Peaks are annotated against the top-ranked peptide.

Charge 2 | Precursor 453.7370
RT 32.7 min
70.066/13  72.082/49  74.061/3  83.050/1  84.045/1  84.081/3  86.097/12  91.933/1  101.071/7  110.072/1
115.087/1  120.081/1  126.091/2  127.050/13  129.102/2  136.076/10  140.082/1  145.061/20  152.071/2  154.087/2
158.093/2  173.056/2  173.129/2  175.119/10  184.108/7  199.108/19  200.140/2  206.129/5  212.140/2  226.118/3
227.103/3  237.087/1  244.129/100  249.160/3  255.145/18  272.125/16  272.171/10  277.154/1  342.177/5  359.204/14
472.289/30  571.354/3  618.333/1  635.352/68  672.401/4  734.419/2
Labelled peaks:
y1 +R 175.119
y2 +P 272.171
y3 +S 359.204
y4 +L 472.289
y5 +Y 635.352
y6 +V 734.419
b1 +[Carbamidomethyl]-D 173.056
b2 +V 272.125
y1-NH3 158.093
y2-NH3 255.145
y3-NH3 342.177
a1 145.061
a2 244.129
int YL-CO 249.160
int YL 277.154
immonium P 70.066
immonium V 72.082
immonium L/I 86.097
immonium Y 136.076
Leading candidate: [Carbamidomethyl]-DVYLSPR, probability 80%; D[Carbamidomethyl]VYLSPR, probability 5%
The doubt is over which residue is modified.
Measured neutral mass: 905.459 Da

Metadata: Species of origin: Homo sapiens. Experimental condition: strain: THP-1; material: nuclear lysate; treatment: anti-QKI5 immunoprecipitation. The proteins underwent trypsin digestion. Recorded with HCD fragmentation (instrument: Q Exactive).